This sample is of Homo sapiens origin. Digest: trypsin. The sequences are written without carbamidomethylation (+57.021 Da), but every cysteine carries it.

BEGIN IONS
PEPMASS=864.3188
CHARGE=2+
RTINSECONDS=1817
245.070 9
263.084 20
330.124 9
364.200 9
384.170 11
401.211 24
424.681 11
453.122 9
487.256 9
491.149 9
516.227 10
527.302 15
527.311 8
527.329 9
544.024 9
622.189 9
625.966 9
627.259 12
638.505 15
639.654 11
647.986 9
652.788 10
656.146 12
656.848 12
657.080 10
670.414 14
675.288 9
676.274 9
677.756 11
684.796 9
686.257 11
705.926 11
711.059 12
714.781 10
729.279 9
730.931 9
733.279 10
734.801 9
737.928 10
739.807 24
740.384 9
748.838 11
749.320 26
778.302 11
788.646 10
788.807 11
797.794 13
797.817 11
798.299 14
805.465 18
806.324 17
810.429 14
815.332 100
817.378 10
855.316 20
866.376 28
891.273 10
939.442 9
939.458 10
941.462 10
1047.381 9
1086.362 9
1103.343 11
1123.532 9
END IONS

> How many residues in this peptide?
Residues: 14.

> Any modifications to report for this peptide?
Yes. To be listed: phosphorylation on S9.

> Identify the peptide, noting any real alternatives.
#1 IYHLPDAES[+79.9663]DEDED | 99%

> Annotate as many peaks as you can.
263.084 (y2), 527.302 (b4), 622.189 (y5), 733.279 (b12 2+), 788.807 (b13-H2O 2+), 797.794 (b13 2+), 798.299 (b13 2+ iso1), 810.429 (b7), 815.332 (parent-H3PO4 2+), 855.316 (parent-H2O 2+), 891.273 (y8-H3PO4), 939.458 (b8), 1103.343 (y10-H3PO4)

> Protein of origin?
Septin-2 (SEPTIN2, Q15019), residues 210 to 223.

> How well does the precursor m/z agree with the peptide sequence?
Using the theoretical m/z of 864.3196, one obtains an error of -1.0 ppm.

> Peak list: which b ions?
b4, b7, b8, b12 and b13.